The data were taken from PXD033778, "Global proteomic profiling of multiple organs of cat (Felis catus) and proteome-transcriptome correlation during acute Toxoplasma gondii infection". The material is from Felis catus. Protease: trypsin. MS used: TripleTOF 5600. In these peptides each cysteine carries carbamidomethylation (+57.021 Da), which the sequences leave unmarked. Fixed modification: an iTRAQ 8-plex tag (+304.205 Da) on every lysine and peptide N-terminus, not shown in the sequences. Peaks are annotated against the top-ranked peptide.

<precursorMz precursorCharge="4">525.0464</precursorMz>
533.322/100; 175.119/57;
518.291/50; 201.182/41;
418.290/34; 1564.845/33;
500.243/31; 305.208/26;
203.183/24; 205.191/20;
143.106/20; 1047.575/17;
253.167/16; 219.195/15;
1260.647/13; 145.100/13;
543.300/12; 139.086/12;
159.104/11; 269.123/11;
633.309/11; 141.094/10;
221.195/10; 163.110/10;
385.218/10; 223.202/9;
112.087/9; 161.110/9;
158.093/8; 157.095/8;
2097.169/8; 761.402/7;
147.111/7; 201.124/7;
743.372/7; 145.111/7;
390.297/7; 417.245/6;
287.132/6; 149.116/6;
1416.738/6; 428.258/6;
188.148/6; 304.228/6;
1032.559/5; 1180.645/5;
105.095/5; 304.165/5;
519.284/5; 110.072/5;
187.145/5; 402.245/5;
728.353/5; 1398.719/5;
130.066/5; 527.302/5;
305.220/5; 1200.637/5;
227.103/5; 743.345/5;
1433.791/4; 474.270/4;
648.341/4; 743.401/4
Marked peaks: 175.119: y1 | 304.165: y2 | 417.245: y3 | 518.291: y4 | 633.309: y5 | 1180.645: y7 | 648.341: y8 2+ | 1564.845: y10 | 418.290: b1 | 533.322: b2 | 1032.559: b6 | 527.302: b8 3+ | 158.093: y1-NH3 | 287.132: y2-NH3 | 390.297: a1 | 2097.169: prec | 385.218: int. DLR | 500.243: int. DLRD | 112.087: Imm-R-NH3
Suggested sequence: LDLRDDKDTIER
Est. probability: 99%
Modified residues: only the fixed ones
Theoretical neutral mass: 2096.1687 Da
Intensity explained: 47%
Bond coverage: 10 of 11
Neutral mass: 2096.156 Da